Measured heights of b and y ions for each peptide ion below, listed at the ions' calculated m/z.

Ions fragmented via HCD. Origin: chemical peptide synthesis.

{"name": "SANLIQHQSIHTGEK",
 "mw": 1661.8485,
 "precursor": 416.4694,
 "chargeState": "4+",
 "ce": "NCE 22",
 "ions": [[147.113,3,"y1"],[159.076,33,"b2"],[273.119,4,"b3"],[286.145,3,"y5^2"],[333.177,2,"y3"],[346.177,1,"y9^3"],[386.203,5,"b4"],[388.863,3,"y10^3"],[426.558,19,"y11^3"],[434.225,6,"y4"],[450.233,3,"y8^2"],[464.253,32,"y12^3"],[502.267,100,"y13^3"],[506.255,5,"b14^3"],[518.762,20,"y9^2"],[525.946,22,"y14^3"],[571.283,6,"y5"],[582.791,16,"y10^2"],[639.333,59,"y11^2"],[684.367,1,"y6"],[695.875,11,"y12^2"],[752.897,2,"y13^2"],[771.400,2,"y7"],[899.458,2,"y8"],[1036.517,2,"y9"]]}

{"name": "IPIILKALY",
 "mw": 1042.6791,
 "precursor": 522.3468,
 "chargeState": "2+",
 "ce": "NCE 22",
 "ions": [[182.081,6,"y1"],[211.144,13,"b2"],[295.165,2,"y2"],[324.228,6,"b3"],[366.202,1,"y3"],[375.268,1,"b7^2"],[417.278,4,"y7^2"],[431.810,6,"b8^2"],[437.312,4,"b4"],[465.805,100,"y8^2"],[494.297,3,"y4"],[550.396,2,"b5"],[607.381,9,"y5"],[678.491,1,"b6"],[720.465,11,"y6"],[749.528,3,"b7"],[833.549,15,"y7"],[862.612,4,"b8"],[930.602,7,"y8"]]}

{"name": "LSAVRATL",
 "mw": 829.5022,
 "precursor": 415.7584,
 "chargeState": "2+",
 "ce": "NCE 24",
 "ions": [[132.102,7,"y1"],[201.123,32,"b2"],[233.150,2,"y2"],[272.160,2,"b3"],[299.687,1,"b6^2"],[304.187,1,"y3"],[315.700,3,"y6^2"],[350.211,4,"b7^2"],[359.216,2,"y7^2"],[371.229,1,"b4"],[460.288,9,"y4"],[527.330,2,"b5"],[559.356,20,"y5"],[598.367,3,"b6"],[630.393,98,"y6"],[699.415,15,"b7"],[717.425,100,"y7"]]}

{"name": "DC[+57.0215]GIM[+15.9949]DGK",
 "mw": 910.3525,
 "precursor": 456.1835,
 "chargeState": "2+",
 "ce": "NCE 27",
 "ions": [[147.113,25,"y1"],[204.134,17,"y2"],[276.065,28,"b2"],[319.161,11,"y3"],[333.086,7,"b3"],[398.670,18,"y7^2"],[466.197,28,"y4"],[579.281,10,"y5"],[636.302,100,"y6"]]}

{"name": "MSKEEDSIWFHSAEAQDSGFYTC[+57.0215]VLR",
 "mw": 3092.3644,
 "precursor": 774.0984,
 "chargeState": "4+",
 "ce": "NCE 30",
 "ions": [[175.119,26,"y1"],[288.203,13,"y2"],[324.679,3,"y5^2"],[387.271,11,"y3"],[406.210,17,"y6^2"],[547.302,41,"y4"],[648.350,100,"y5"],[720.287,4,"b6"],[739.324,6,"b12^2"],[811.413,100,"y6"],[839.364,18,"b14^2"],[874.883,21,"b15^2"],[920.403,13,"b8"],[958.482,29,"y7"],[1015.503,35,"y8"],[1068.452,18,"b19^2"],[1102.535,18,"y9"],[1217.562,7,"y10"]]}

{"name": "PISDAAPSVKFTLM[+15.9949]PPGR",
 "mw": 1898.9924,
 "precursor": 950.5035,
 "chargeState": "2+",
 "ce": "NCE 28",
 "ions": [[175.119,3,"y1"],[211.144,11,"b2"],[298.176,11,"b3"],[413.203,31,"b4"],[426.246,43,"y4"],[484.240,23,"b5"],[555.277,60,"b6"],[673.368,32,"y12^2"],[686.365,4,"y6"],[708.887,15,"y13^2"],[744.406,31,"y14^2"],[787.413,20,"y7"],[801.919,10,"y15^2"],[838.430,8,"b9"],[845.435,39,"y16^2"],[901.977,4,"y17^2"],[934.482,28,"y8"],[966.525,3,"b10"],[1062.576,25,"y9"],[1113.594,8,"b11"],[1248.677,4,"y11"],[1327.726,4,"b13"],[1345.730,100,"y12"],[1416.767,11,"y13"],[1474.761,11,"b14"]]}

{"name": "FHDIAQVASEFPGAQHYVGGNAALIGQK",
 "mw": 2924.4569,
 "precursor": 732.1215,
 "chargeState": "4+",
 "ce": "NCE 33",
 "ions": [[147.113,12,"y1"],[275.171,3,"y2"],[285.135,8,"b2"],[332.193,30,"y3"],[356.674,14,"b6^2"],[400.162,12,"b3"],[406.208,20,"b7^2"],[441.727,8,"b8^2"],[445.277,13,"y4"],[485.243,8,"b9^2"],[513.246,14,"b4"],[558.361,8,"y5"],[560.965,12,"y17^3"],[584.283,24,"b5"],[609.988,2,"y18^3"],[629.398,7,"y6"],[664.359,6,"y13^2"],[712.341,64,"b6"],[728.389,3,"y14^2"],[763.907,3,"y15^2"],[792.418,11,"y16^2"],[811.410,31,"b7"],[840.944,100,"y17^2"],[882.447,17,"b8"],[884.438,3,"b26^3"],[914.479,20,"y18^2"],[928.521,21,"y10"],[969.479,5,"b9"],[979.000,3,"y19^2"],[1022.516,19,"y20^2"],[1027.589,11,"y11"],[1058.035,7,"y21^2"],[1098.521,12,"b10"],[1190.653,11,"y12"],[1245.590,3,"b11"],[1327.712,7,"y13"]]}

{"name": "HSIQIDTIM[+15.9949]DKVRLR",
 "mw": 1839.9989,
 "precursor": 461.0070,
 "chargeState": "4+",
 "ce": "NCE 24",
 "ions": [[175.119,2,"y1"],[224.494,1,"y5^3"],[225.098,10,"b2"],[233.624,36,"b4^2"],[272.190,1,"y4^2"],[288.203,1,"y2"],[290.166,7,"b5^2"],[311.848,2,"y7^3"],[336.237,12,"y5^2"],[338.182,18,"b3"],[347.680,6,"b6^2"],[349.543,8,"y8^3"],[383.225,43,"y9^3"],[393.751,6,"y6^2"],[398.203,7,"b7^2"],[421.568,22,"y10^3"],[454.745,1,"b8^2"],[459.262,12,"y11^3"],[466.241,100,"b4"],[467.269,50,"y7^2"],[501.949,1,"y12^3"],[523.811,26,"y8^2"],[539.643,2,"y13^3"],[568.654,3,"y14^3"],[574.334,67,"y9^2"],[579.325,11,"b5"],[631.848,80,"y10^2"],[671.468,1,"y5"],[688.390,18,"y11^2"],[694.352,10,"b6"],[752.419,1,"y12^2"],[777.409,2,"b13^2"],[795.400,3,"b7"],[908.484,1,"b8"]]}

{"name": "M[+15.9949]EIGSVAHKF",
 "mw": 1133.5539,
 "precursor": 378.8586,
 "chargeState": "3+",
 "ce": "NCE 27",
 "ions": [[166.086,39,"y1"],[216.124,10,"y3^2"],[251.642,35,"y4^2"],[277.085,28,"b2"],[294.181,66,"y2"],[301.176,25,"y5^2"],[344.692,21,"y6^2"],[373.203,95,"y7^2"],[390.169,17,"b3"],[429.745,28,"y8^2"],[431.240,79,"y3"],[447.191,6,"b4"],[502.277,100,"y4"],[534.223,11,"b5"],[601.346,23,"y5"],[688.378,18,"y6"],[745.399,50,"y7"]]}

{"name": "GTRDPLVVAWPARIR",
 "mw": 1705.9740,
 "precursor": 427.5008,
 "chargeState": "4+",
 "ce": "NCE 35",
 "ions": [[158.092,2,"b3^2"],[175.119,21,"y1"],[215.606,6,"b4^2"],[258.174,1,"y4^2"],[264.132,14,"b5^2"],[288.203,3,"y2"],[315.178,6,"b3"],[320.674,5,"b6^2"],[370.208,2,"b7^2"],[399.740,34,"y6^2"],[430.204,27,"b4"],[435.259,70,"y7^2"],[444.304,1,"y3"],[484.793,100,"y8^2"],[515.341,2,"y4"],[516.976,1,"y13^3"],[527.257,18,"b5"],[534.327,56,"y9^2"],[590.869,2,"y10^2"],[612.394,24,"y5"],[640.341,38,"b6"],[739.410,10,"b7"],[798.473,3,"y6"],[838.478,1,"b8"],[869.510,4,"y7"]]}